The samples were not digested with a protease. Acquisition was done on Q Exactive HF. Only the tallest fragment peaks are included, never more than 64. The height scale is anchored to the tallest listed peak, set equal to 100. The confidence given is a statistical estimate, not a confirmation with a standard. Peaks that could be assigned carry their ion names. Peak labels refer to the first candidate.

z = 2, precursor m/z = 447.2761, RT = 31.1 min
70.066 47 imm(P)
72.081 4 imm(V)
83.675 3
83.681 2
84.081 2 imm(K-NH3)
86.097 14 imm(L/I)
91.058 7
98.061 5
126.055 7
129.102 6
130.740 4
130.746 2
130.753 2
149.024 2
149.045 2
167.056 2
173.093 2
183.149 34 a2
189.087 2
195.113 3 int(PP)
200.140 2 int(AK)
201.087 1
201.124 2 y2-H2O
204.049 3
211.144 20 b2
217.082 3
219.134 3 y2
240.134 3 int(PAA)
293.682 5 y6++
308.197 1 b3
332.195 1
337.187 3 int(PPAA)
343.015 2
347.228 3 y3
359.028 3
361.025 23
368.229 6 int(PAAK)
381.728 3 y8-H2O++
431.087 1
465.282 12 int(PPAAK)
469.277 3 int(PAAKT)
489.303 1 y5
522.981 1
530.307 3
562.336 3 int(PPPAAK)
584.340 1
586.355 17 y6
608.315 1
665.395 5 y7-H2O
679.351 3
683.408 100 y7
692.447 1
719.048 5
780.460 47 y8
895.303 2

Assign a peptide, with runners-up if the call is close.
1) LPPPAAKTV (0.99)

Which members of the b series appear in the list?
b2 and b3.